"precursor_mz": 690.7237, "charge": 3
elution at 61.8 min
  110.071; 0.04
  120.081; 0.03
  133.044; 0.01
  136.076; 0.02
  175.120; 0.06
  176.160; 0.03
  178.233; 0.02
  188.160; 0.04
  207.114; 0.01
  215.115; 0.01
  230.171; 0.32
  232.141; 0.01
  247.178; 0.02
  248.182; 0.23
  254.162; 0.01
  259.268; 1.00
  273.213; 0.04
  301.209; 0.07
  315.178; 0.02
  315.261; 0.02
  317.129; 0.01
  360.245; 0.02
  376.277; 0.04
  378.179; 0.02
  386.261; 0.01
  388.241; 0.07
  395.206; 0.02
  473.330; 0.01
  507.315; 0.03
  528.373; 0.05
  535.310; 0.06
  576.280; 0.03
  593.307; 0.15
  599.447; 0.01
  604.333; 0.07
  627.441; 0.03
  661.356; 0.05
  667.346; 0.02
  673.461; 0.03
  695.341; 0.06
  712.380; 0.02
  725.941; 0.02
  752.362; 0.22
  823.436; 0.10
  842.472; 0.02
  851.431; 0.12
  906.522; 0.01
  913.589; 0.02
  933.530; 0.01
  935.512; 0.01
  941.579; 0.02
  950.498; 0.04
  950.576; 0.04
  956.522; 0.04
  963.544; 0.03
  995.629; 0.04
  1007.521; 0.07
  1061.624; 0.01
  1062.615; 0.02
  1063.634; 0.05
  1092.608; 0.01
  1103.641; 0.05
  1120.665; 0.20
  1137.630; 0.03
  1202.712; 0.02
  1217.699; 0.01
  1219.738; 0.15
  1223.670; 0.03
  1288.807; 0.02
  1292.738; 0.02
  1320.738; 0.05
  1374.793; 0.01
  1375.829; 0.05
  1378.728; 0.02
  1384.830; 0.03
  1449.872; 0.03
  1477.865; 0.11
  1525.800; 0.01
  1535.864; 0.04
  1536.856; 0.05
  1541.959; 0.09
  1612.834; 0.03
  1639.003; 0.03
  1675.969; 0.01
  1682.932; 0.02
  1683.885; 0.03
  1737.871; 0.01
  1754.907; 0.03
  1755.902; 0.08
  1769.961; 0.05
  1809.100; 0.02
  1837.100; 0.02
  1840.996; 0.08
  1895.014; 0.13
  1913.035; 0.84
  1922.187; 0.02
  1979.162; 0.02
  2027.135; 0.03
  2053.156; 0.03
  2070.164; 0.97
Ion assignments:
175.120	y1+ +R
232.141	y2+ +G
395.206	y3+ +Y
593.307	y5+ +PT
1120.665	y8+ +GLK(+229.16)
1219.738	y9+ +V
1375.829	y11+ +GV
1535.864	y12+ +C(+57.02)
1682.932	y13+ +F
1769.961	y14+ +S
301.209	b1+ +(+229.16)-A
388.241	b2+ +S
535.310	b3+ +F
695.341	b4+ +C(+57.02)
752.362	b5+ +G
851.431	b6+ +V
950.498	b7+ +V
1007.521	b8+ +G
1477.865	b10+ +LK(+229.16)
1675.969	b12+ +PT
215.115	y2-NH3+
378.179	y3-NH3+
576.280	y5-NH3+
933.530	y6-NH3+
1103.641	y8-NH3+
1202.712	y9-NH3+
273.213	a1+
360.245	a2+
507.315	a3+
667.346	a4+
823.436	a6+
1449.872	a10+
2070.164	precursor+
317.129	C(+57.02)GV internal
528.373	GLK(+229.16) internal
627.441	VGLK(+229.16) internal
120.081	imm(F)
133.044	imm(C(cam))
136.076	imm(Y)
230.171	cleaved tag
1536.856	y12+ iso1
Top candidate: (+229.16)-ASFC(+57.02)GVVGLK(+229.16)PTYGR
Confidence: confident, 99%
Modified residues: a TMT 6/10/11-plex tag on the N-terminus, carbamidomethylation on C4 and a TMT 6/10/11-plex tag on K10
Monoisotopic mass: 2069.1498 Da
Precursor mass error: -0.2 ppm
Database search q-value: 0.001
Protein: Glutamyl-tRNA(Gln) amidotransferase subunit A (gatA, O06491)

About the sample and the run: The sample was sourced from Bacillus subtilis PY79. The sample: strain: PY79; material: mature spores; extract: high pH reversed-phase peptide fraction; fraction: 8. Digestion: trypsin. The data come from Orbitrap Fusion.